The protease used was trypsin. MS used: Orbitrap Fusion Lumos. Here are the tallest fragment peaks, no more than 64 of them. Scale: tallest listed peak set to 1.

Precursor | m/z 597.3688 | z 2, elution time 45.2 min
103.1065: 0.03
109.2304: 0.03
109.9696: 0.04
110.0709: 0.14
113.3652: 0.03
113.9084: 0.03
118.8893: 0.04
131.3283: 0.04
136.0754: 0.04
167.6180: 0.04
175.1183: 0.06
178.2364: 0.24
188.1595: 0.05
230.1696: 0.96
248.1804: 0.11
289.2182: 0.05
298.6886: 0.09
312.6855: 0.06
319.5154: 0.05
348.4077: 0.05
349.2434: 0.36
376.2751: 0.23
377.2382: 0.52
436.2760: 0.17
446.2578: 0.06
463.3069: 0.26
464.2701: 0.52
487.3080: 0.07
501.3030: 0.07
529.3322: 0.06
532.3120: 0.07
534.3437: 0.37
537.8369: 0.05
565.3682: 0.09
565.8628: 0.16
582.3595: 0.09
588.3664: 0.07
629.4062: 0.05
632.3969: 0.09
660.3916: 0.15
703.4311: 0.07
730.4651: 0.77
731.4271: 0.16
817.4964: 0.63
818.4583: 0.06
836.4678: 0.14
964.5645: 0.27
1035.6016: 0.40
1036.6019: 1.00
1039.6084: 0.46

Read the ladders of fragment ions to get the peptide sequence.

Taking the precursor at m/z 597.3688 with its charge of 2+, we get a neutral mass of 1192.723 Da.

y-ion ladder, read starting at the C-terminus, from H2O plus a proton (19.018):
y1 376.2751: +357.2573 = K(+229.16)
y2 463.3069: +87.0318 = S
y3 534.3437: +71.0368 = A
y5 730.4651: +196.1214 = a mass that would fit P + V
y6 817.4964: +87.0313 = S
Gap from the last y ion to MH+: 376.23 = F with the terminal +229.16

b ladder (N-terminus first), start = proton (1.007):
b1 377.2382: +376.2309 = F with the terminal +229.16
b2 464.2701: +87.0319 = S
b4 660.3916: +196.1215 = a mass that would fit P + V
b5 731.4271: +71.0355 = A
b6 818.4583: +87.0312 = S
Step from the final b ion to the whole peptide (MH+ - H2O): 357.26 = K(+229.16)

These steps get as far as [TMT6plex]-FS[gap 196.1215]ASK[TMT6plex], leaving the gaps open.

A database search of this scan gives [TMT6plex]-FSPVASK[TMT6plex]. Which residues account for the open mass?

The gap of 196.1215 is PV, calculated 196.121.
Calculated mass 1192.722 Da; observed 1192.723 Da.

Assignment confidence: strong
Annotated peaks:
376.2751,y1
463.3069,y2
534.3437,y3
730.4651,y5
817.4964,y6
377.2382,b1
464.2701,b2
660.3916,b4
731.4271,b5
818.4583,b6
446.2578,b2-H2O
349.2434,a1
436.2760,a2
632.3969,a4
703.4311,a5
588.3664,precursor-H2O²⁺
230.1696,tag ion